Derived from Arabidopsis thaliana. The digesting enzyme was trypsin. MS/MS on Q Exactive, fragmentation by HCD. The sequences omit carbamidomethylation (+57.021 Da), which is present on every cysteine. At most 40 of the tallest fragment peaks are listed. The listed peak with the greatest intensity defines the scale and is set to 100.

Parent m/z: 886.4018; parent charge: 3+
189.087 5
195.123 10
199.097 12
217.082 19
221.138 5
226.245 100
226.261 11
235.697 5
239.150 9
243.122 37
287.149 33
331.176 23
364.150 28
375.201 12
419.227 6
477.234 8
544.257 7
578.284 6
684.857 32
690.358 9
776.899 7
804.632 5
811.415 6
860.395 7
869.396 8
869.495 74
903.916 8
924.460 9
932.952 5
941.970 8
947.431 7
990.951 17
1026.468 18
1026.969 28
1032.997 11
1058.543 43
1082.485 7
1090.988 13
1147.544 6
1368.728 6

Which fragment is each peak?
690.358 (y(6)+), 924.460 (y(8)+ +SF), 684.857 (y(12)++), 776.899 (y(14)++ +PS), 860.395 (y(15)++ +S[+79.9663]), 903.916 (y(16)++ +S), 947.431 (y(17)++ +S), 990.951 (y(18)++ +S), 1026.468 (y(19)++ +A), 1090.988 (y(20)++ +E), 217.082 (b(2)+ +SE), 364.150 (b(3)+ +F), 477.234 (b(4)+ +L), 811.415 (y(15)-H3PO4++), 189.087 (a(2)+), 1026.969 (y(19)++ isotope)

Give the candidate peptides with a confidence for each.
{"SEFLEASSSS[+79.9663]PSPPLHSFPSSFPR": "95%"}

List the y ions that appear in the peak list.
y6, y8, y12, y14, y15, y16, y17, y18, y19 and y20.